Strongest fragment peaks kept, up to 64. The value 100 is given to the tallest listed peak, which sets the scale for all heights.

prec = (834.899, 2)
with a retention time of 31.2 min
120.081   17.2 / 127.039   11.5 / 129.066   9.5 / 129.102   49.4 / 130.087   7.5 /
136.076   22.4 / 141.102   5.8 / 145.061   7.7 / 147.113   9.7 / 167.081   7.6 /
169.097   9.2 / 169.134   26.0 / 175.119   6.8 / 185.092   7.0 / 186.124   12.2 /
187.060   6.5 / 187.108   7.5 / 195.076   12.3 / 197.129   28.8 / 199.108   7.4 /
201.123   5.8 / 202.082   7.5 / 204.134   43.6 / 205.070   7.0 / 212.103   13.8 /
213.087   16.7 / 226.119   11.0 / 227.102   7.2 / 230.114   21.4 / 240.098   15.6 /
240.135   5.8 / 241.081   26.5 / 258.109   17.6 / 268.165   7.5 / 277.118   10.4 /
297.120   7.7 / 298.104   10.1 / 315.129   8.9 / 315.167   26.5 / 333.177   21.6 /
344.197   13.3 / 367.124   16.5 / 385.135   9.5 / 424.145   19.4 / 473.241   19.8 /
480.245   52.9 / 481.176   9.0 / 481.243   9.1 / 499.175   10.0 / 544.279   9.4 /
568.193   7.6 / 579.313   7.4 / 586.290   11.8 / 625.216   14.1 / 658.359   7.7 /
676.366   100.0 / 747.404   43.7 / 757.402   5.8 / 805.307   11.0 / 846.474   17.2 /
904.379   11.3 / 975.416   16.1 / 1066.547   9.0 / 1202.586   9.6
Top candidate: QEGSGGSGYVAPVFEGK [0.99]
Modifications: none
Share of listed intensity explained: 74%
Backbone bonds with an ion: 10 of 16
Source protein: NAD-specific glutamate dehydrogenase (AA0117_g5163, A0A177DJR7)
Specificity: one end was not made by the enzyme
Residues the ladder does not order: Q1-E2, S4-Y9
Annotation: imm(F) 120.08; y1-18 129.10; y1-17 130.09; imm(Y) 136.08; AP-28 internal 141.10; GS internal 145.06; y1 147.11; AP internal 169.10; PV-28 internal 169.13; y2-18 186.12; y2-17 187.11; PV internal 197.13; GSG internal 202.08; y2 204.13; a2 230.11; b2-18 240.10; b2-17 241.08; b2 258.11; VAP internal 268.17; FE internal 277.12; b3-18 297.12; b3-17 298.10; b3 315.13; y3-18 315.17; y3 333.18; PVF internal 344.20; b4-17 385.14; PVFE internal 473.24; y4 480.25; b6-17 499.18; y5 579.31; y6-18 658.36; y6 676.37; y7 747.40; b9-18 805.31; y8 846.47; b10-18 904.38; b11-18 975.42

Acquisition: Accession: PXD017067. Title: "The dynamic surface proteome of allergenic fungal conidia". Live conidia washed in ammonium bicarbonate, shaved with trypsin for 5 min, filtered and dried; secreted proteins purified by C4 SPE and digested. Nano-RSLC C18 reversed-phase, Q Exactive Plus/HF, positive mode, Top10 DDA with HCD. The sample: organism: Alternaria alternata; material: resting conidia. Enzymatic digestion was performed using trypsin.